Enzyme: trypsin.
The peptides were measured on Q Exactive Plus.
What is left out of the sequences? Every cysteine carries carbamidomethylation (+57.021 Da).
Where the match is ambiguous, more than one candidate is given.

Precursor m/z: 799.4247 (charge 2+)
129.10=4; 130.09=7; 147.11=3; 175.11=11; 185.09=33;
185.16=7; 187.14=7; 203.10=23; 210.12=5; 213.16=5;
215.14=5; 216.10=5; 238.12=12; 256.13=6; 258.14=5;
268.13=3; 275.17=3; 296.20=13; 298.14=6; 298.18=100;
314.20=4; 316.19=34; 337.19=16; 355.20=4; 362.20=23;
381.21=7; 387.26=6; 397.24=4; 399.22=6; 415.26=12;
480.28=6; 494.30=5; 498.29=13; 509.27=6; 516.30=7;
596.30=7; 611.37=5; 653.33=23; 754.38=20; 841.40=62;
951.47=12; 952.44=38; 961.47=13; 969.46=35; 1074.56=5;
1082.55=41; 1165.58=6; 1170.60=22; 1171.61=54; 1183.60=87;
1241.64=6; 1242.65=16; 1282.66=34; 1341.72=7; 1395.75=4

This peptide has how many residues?
Residues: 15.

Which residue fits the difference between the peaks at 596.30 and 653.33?
The distance between the peaks is 57.03, which fits the residue mass of glycine (G), 57.02.

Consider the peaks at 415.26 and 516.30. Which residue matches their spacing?
The match is threonine (T): gap 101.04, residue mass 101.05.

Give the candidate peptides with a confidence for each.
TTLVTIQSTGSFSQK (0.99)

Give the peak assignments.
mz,ion
129.10,y1-H2O
130.09,y1-NH3
147.11,y1
175.11,a2
185.09,b2-H2O
185.16,int LV-CO
187.14,int TL-CO
203.10,b2
213.16,int LV
215.14,int TL
216.10,int QS
258.14,y2-NH3
275.17,y2
298.18,b3-H2O
316.19,b3
362.20,y3
387.26,a4
397.24,b4-H2O
415.26,b4
498.29,b5-H2O
509.27,y4
516.30,b5
596.30,y5
611.37,b6-H2O
653.33,y6
754.38,y7
841.40,y8
952.44,y9-NH3
969.46,y9
1082.55,y10
1165.58,y11-H2O
1183.60,y11
1282.66,y12
1395.75,y13

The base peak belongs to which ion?
That peak, m/z 298.18, is b3-H2O: the first 3 residues (TTL), charge 1+ after loss of water.

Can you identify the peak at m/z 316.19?
mz=316.19; ion=b3; description=the first 3 residues (TTL), charge 1+